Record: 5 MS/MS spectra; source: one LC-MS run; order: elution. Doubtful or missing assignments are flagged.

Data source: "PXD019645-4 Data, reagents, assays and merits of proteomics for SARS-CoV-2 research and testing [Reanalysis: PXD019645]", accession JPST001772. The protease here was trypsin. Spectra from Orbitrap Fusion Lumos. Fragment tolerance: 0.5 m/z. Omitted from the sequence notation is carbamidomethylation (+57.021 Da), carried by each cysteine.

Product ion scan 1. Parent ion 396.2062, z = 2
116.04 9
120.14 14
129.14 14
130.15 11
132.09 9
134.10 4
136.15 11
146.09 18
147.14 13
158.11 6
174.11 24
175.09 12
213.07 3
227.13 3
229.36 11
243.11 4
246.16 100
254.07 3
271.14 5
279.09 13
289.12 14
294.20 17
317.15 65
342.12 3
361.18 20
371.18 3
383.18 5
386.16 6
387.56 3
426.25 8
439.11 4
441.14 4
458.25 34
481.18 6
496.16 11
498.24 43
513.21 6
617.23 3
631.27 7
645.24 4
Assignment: not identified
Precursor neutral mass: 790.398 Da

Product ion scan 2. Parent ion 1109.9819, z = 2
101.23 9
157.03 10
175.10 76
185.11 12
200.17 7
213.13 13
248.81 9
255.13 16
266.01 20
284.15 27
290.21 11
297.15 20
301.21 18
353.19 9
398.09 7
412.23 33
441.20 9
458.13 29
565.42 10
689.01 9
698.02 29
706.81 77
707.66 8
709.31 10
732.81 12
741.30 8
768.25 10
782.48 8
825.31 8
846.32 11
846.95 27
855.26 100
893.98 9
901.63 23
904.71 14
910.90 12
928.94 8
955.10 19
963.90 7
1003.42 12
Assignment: no peptide assigned
Precursor neutral mass: 2217.949 Da

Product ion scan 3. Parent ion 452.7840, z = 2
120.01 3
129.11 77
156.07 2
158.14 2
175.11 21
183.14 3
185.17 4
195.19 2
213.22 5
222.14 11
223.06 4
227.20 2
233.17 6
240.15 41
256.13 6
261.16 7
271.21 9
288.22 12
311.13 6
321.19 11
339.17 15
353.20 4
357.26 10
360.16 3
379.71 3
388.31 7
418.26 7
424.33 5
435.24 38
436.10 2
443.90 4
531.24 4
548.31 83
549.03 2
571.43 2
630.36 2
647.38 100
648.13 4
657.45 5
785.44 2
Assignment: EKVLFLR (confident)
Monoisotopic mass: 903.5542 Da
Share of listed intensity explained: 67%
Precursor neutral mass: 903.553 Da
Annotation: 175.11 (y1), 288.22 (y2), 435.24 (y3), 548.31 (y4), 647.38 (y5), 388.31 (y6++), 357.26 (b3), 158.14 (y1-NH3), 271.21 (y2-NH3), 418.26 (y3-NH3), 531.24 (y4-NH3), 630.36 (y5-NH3), 240.15 (b2-H2O), 339.17 (b3-H2O), 443.90 (p-H2O++), 120.01 (Imm-F), 436.10 (y3 isotope)

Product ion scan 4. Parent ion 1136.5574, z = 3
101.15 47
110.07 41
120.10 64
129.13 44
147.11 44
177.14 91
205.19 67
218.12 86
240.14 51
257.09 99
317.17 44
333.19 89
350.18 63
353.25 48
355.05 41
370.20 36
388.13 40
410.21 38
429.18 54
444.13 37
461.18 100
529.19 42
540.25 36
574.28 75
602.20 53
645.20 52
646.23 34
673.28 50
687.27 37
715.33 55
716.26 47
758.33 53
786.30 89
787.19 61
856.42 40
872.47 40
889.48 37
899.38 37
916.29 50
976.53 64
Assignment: no peptide assigned
Precursor neutral mass: 3406.650 Da

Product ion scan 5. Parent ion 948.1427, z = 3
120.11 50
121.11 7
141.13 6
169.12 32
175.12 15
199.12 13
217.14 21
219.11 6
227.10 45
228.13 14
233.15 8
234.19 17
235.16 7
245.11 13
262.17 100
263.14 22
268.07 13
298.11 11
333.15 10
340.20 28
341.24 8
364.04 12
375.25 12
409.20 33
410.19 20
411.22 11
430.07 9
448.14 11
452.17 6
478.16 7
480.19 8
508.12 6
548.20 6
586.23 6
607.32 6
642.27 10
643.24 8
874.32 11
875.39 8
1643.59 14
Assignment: no reliable match
Precursor neutral mass: 2841.406 Da